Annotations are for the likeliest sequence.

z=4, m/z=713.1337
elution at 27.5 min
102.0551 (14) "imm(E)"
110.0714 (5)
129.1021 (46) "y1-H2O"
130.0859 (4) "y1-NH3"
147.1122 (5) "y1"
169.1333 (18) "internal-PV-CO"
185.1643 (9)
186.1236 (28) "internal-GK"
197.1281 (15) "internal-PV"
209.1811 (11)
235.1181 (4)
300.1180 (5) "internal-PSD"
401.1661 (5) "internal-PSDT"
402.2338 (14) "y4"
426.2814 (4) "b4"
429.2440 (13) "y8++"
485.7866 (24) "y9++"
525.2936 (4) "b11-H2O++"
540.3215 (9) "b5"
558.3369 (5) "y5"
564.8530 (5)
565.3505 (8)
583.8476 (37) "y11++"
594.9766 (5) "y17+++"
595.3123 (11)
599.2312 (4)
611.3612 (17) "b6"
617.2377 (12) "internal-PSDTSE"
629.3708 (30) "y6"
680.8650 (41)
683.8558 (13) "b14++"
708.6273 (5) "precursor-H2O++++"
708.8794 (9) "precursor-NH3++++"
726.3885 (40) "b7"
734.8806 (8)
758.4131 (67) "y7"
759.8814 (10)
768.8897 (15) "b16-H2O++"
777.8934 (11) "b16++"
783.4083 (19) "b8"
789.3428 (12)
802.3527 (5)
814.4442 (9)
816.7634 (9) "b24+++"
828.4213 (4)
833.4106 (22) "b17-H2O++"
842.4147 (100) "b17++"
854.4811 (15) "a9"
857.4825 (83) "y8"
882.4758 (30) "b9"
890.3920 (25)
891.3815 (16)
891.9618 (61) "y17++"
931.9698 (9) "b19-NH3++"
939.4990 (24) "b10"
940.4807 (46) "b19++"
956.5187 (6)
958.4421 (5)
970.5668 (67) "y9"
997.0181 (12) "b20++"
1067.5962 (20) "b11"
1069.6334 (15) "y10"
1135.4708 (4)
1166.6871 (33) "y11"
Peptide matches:
1. VRAVNAN[Deamidated]GVGKPSDTSEPVLVEARPGTK (98%)
Mods: deamidation on N7 | Species: Homo sapiens | Measured neutral mass: 2848.506 Da | Order not shown by the fragments: V1-V4, P12-D14, T15-S16, P25-T27

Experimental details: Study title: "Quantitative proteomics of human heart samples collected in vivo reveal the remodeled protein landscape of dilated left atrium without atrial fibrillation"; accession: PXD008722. Sample origin: Homo sapiens. The sample: material: right atrium biopsy; clinical group: mitral valve regurgitation; fraction: 5. Proteins were digested with trypsin. For these measurements the instrument was Q Exactive and fragmentation was done by HCD.